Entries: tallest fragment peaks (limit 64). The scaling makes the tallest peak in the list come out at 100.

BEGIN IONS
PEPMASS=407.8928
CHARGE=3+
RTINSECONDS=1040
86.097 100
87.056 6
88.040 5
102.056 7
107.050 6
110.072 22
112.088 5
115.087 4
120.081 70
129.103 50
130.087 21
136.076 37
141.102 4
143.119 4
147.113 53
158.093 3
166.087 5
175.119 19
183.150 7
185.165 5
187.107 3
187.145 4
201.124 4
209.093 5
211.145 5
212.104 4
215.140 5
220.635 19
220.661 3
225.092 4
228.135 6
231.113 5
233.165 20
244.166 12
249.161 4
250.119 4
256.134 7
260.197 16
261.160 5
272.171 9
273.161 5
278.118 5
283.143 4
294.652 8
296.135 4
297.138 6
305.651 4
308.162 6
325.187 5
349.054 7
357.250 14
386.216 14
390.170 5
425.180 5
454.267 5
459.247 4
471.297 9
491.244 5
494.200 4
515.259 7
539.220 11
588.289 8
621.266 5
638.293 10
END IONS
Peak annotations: 147.113 (y1+ +K), 260.197 (y2+ +L), 357.250 (y3+ +P), 471.297 (y4+ +N), 296.135 (b3+ +TGH), 425.180 (b4+ +E), 539.220 (b5+ +N), 638.293 (b6+ +V), 129.103 (y1-H2O+), 130.087 (y1-NH3+), 454.267 (y4-NH3+), 621.266 (b6-NH3+), 325.187 (int(INP)), 86.097 (Imm-L/I), 87.056 (Imm-N), 102.056 (Imm-E), 110.072 (Imm-H)
Assignment: TGHENVINPLK, high
Modified residues: none
Stretches of unproven order: T1-H3

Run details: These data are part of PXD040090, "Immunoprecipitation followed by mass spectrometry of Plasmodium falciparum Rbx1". The sample derives from Plasmodium falciparum 3D7. Sample details: genotype: episomal PfRbx1-myc expression; treatment: Myc-Trap immunoprecipitation; extract: anti-Myc immunoprecipitate eluate. Enzymatic digestion was performed using trypsin. Note that the data were acquired on Q Exactive HF with HCD fragmentation.